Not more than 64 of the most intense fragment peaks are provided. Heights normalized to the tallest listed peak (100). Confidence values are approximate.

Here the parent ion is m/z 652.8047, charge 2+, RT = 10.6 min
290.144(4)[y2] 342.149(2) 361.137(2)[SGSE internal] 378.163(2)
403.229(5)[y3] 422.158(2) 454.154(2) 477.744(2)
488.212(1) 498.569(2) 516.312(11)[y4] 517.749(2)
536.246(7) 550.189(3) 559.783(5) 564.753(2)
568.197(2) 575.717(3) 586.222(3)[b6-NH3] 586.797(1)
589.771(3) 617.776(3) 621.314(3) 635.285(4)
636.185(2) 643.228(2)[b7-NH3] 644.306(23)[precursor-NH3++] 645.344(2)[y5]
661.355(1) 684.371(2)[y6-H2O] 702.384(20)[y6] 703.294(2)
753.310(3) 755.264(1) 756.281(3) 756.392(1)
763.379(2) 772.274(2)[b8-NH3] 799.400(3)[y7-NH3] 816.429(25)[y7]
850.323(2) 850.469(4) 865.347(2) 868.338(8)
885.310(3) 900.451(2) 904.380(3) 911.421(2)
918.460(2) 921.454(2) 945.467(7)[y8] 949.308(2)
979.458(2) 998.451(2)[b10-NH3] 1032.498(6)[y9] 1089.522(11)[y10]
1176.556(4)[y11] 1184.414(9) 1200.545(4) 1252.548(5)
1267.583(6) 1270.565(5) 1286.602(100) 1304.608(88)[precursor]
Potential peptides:
#1 QSGSENGELIDR [99%]
Precursor mass error: -4.3 ppm
Intensity explained: 49%
Bond coverage: 10 of 11
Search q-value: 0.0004
From protein: UMP-CMP kinase (AM587_10010446, W2NY88)
Measured neutral mass: 1303.595 Da
Residues whose order the peaks leave open: D11-R12

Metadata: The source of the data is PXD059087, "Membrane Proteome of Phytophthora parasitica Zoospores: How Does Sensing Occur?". The sample was taken from Phytophthora nicotianae. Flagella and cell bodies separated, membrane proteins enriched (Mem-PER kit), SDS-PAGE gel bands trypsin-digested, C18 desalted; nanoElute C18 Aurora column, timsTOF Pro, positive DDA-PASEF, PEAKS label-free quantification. Conditions of this sample: material: zoospore flagella membrane fraction; time: zoospore stage; medium: V8 liquid medium, then 2% water agar for 7 days, zoospores released in water; extract: membrane-enriched (Mem-PER), SDS-PAGE gel band in-gel tryptic digest. Digestion was done with trypsin. Mass spectrometer: timsTOF Pro.